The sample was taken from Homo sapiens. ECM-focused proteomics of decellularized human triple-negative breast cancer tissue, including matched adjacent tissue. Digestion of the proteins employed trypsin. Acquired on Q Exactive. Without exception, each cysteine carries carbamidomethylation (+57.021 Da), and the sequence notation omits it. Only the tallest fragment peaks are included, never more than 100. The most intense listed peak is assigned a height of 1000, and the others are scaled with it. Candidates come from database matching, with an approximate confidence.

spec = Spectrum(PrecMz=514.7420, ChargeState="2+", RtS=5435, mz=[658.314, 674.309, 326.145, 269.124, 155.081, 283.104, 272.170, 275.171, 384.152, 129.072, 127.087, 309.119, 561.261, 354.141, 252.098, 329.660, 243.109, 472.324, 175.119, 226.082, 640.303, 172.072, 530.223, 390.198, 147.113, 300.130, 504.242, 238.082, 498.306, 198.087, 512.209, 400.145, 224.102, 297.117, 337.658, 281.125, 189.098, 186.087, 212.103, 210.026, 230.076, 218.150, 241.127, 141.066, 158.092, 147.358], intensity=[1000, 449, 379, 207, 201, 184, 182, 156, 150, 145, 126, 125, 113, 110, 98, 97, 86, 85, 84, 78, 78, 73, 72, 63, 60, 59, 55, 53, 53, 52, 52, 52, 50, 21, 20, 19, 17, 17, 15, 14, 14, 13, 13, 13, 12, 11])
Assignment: GANGAPGNDGAK - 99%
Modified residues: none | Calculated mass: 1027.4683 Da | Explained intensity: 60% | Bonds covered: 9 of 11 | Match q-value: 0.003 | From protein: Collagen alpha-1(I) chain (COL1A1, P02452) | Organism: Homo sapiens | Measured neutral mass: 1027.469 Da | Order taken from the database: G1-N3
Ion assignments: 147.113 is y1 | 218.150 is y2 | 275.171 is y3 | 390.198 is y4 | 504.242 is y5 | 561.261 is y6 | 658.314 is y7 | 329.660 is y7^2+ | 243.109 is b3 | 300.130 is b4 | 640.303 is y7-H2O | 226.082 is b3-NH3 | 283.104 is b4-NH3 | 354.141 is b5-NH3 | 127.087 is int(PG-CO) | 155.081 is int(PG) | 158.092 is int(AN-CO) | 172.072 is int(NG) | 186.087 is int(AN) | 230.076 is int(ND) | 269.124 is int(PGN) | 384.152 is int(PGND) | 512.209 is int(PGNDGA)